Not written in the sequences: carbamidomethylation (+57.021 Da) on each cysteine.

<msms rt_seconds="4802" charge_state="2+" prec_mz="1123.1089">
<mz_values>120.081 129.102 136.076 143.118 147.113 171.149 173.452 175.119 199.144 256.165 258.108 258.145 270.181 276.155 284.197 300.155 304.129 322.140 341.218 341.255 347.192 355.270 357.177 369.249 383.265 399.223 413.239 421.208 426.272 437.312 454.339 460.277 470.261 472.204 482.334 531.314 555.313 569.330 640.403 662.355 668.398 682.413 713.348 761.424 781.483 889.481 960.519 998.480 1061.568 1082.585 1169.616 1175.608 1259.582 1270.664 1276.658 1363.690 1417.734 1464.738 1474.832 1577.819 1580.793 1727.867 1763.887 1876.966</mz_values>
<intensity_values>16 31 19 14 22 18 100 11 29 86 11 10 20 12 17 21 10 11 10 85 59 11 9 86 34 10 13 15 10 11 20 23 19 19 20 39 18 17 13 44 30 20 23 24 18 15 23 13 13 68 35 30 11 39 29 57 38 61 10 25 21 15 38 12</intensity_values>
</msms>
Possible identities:
1. VVGIIGELTSTNTAQVMAIAEK | near certain
Chemical formula: C97H169N25O33S | Calculated mass: 2244.2035 Da | Error: -0.1 ppm | Matched intensity: 63% | Bond coverage: 19 of 21 | From protein: Amino acid ABC transporter, amino acid-binding protein LivJ/LivK-like (SMUL_0639, A0AA86AKH8) | Position in protein: 89-110 | Species: Sulfurospirillum multivorans | Residues whose order the peaks leave open: G6-E7
Fragment ions: 129.102 is y1-H2O | 147.113 is y1 | 171.149 is a2 | 199.144 is b2 | 256.165 is b3 | 258.145 is y2-H2O | 270.181 is internal VGI | 276.155 is y2 | 284.197 is internal GII | 300.155 is internal IGE | 341.218 is internal GIIG | 341.255 is a4 | 347.192 is y3 | 369.249 is b4 | 383.265 is internal VGII | 413.239 is internal IIGE | 454.339 is a5 | 460.277 is y4 | 482.334 is b5 | 531.314 is y5 | 640.403 is a7 | 662.355 is y6 | 668.398 is b7 | 761.424 is y7 | 781.483 is b8 | 889.481 is y8 | 960.519 is y9 | 1061.568 is y10 | 1175.608 is y11 | 1276.658 is y12 | 1363.690 is y13 | 1464.738 is y14 | 1577.819 is y15 | 1763.887 is y17 | 1876.966 is y18

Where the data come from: The study's record names Sulfurospirillum multivorans and Sulfurospirillum cavolei NBRC 109482. Recorded for this sample: material: cells; extract: crude extract, short SDS gel cleanup. The enzyme used for digestion was trypsin. Tandem mass spectra were obtained on Orbitrap Fusion by means of HCD fragmentation.